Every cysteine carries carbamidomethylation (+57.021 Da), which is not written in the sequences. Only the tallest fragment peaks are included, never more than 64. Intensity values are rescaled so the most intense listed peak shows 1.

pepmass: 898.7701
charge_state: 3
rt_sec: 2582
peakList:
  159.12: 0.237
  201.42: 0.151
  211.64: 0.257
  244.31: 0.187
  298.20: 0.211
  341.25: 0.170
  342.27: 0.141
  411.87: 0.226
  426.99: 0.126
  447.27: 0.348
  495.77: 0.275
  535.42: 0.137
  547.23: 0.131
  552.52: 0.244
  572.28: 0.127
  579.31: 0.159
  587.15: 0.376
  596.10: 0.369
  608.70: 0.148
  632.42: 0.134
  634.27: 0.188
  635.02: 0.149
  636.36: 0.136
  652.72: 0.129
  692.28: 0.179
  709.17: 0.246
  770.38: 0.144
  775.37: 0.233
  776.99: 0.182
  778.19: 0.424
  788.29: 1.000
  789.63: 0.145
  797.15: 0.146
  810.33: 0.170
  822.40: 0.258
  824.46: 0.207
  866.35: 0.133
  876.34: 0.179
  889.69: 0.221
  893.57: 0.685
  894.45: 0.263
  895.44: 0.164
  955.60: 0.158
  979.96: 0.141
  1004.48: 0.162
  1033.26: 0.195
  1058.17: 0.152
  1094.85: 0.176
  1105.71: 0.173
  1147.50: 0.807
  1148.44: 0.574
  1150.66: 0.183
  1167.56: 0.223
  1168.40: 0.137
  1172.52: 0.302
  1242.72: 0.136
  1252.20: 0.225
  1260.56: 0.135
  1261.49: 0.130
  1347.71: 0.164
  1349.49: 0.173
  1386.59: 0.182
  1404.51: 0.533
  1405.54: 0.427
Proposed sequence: LGQHVVGMAPLSVGSLDDEPGGEAETK picked at isotope +1 [85%]
Chemical formula: C114H185N31O42S; Theoretical neutral mass: 2692.3014 Da; Organism: Homo sapiens; Order not fixed by the main ion series: L1-V5, V6-M8, D17-E19, P20-K27
Fragment assignments:
m/z 788.29: y8
m/z 1147.50: y11
m/z 1260.56: y12
m/z 1347.71: y13
m/z 1404.51: y14
m/z 535.42: b5
m/z 822.40: b8
m/z 411.87: b8++
m/z 893.57: b9
m/z 447.27: b9++
m/z 495.77: b10++
m/z 552.52: b11++
m/z 596.10: b12++
m/z 770.38: y8-H2O
m/z 876.34: b9-NH3
m/z 1172.52: b12-H2O
m/z 636.36: b13-H2O++
m/z 634.27: y6 or b6
m/z 894.45: b9 isotope
m/z 1148.44: y11 isotope
m/z 1261.49: y12 isotope
m/z 1405.54: y14 isotope

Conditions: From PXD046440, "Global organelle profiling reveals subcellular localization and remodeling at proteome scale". Organisms in this study: Homo sapiens and Human coronavirus OC43. Sample conditions: strain: HEK293; material: cells. Protease: trypsin. Acquisition: HCD on Orbitrap Fusion Lumos. Low-resolution MS/MS; allow 0.5 m/z on fragment masses.